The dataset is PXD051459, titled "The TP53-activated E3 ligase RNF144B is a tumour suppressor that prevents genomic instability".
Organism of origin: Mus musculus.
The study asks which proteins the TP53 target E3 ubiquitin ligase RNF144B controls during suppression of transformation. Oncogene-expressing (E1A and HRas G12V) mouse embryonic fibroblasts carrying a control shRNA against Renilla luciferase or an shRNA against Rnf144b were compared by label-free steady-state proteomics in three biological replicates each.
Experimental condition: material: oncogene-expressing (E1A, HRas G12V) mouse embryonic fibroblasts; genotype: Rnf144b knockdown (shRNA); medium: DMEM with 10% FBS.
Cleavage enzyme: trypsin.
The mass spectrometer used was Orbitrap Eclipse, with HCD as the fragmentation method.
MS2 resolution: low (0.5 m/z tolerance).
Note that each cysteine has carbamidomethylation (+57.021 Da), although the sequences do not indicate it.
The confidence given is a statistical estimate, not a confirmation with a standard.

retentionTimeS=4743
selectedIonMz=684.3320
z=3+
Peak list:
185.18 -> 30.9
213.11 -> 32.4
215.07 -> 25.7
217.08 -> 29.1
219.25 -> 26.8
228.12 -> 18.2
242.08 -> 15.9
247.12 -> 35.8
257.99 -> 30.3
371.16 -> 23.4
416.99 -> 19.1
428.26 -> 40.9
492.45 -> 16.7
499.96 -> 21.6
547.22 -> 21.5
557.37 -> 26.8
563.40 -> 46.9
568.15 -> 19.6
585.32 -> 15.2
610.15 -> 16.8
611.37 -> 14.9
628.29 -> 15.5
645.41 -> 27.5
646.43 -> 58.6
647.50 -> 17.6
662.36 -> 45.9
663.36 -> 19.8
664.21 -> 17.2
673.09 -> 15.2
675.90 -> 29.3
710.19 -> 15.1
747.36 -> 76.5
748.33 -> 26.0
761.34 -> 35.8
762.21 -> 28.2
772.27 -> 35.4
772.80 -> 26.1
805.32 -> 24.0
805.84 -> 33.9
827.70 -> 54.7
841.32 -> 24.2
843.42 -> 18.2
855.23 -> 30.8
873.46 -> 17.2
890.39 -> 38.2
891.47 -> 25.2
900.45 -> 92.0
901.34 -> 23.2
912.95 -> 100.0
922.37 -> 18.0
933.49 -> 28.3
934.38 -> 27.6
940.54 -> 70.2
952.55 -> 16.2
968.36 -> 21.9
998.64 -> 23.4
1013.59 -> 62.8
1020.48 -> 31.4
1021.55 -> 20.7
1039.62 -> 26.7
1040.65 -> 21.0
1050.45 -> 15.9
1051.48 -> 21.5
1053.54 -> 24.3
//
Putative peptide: ELQQELQEYEVVAESEK [0.99]
PTMs: none
Theoretical neutral mass: 2049.9742 Da
Matched intensity: 20%
Bond coverage: 8 of 16
Source protein: Synapse-associated protein 1 (Syap1, Q9D5V6)
Measured neutral mass: 2049.974 Da
Order not shown by the fragments: E1-Q3, Q4-E5, L6-E8, E14-K17
Labelled peaks: {"215.07": "a_2", "371.16": "b_3", "492.45": "y_4", "499.96": "b_8++", "563.40": "y_5", "628.29": "b_5", "662.36": "y_6", "663.36": "y_6 isotope", "761.34": "y_7", "841.32": "y_14++ or a_7", "890.39": "y_8", "891.47": "y_8 isotope", "998.64": "b_8", "1053.54": "y_9"}